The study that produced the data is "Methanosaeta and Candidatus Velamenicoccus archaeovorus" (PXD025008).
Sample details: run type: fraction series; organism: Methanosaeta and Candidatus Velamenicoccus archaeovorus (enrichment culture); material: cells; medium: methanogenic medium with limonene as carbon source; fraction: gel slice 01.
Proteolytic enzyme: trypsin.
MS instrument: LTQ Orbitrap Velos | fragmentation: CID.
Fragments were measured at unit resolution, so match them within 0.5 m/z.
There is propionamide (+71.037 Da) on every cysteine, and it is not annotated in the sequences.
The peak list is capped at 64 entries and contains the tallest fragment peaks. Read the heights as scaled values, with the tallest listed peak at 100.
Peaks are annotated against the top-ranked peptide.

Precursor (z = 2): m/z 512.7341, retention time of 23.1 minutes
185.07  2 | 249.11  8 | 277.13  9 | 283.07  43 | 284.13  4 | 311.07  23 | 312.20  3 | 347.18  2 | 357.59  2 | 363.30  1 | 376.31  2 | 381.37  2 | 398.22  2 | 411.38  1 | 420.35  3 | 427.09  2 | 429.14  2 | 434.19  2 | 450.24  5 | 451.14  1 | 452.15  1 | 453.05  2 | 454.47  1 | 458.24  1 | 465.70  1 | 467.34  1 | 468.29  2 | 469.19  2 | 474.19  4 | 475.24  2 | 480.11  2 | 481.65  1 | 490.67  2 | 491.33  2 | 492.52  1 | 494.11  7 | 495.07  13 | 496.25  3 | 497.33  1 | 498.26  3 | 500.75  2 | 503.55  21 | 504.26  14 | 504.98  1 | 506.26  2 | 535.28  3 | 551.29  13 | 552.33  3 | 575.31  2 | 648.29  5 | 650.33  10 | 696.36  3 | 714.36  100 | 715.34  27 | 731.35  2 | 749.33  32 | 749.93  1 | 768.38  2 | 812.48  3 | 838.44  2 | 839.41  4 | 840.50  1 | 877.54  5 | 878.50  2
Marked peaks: y4 (450.24) | y5 (551.29) | y6 (714.36) | y7 (877.54) | b2 (311.07) | b3 (474.19) | b6 (749.33) | y6-H2O (696.36) | b6-H2O (731.35) | a2 (283.07) | precursor-H2O++ (503.55) | y4 M+1 (451.14) | b3 M+1 (475.24) | y5 M+1 (552.33) | y6 M+1 (715.34)
Ranked matches:
1. FYYTSSEK: 99%
Cleavages seen: 5 of 7; Order not shown by the fragments: E7-K8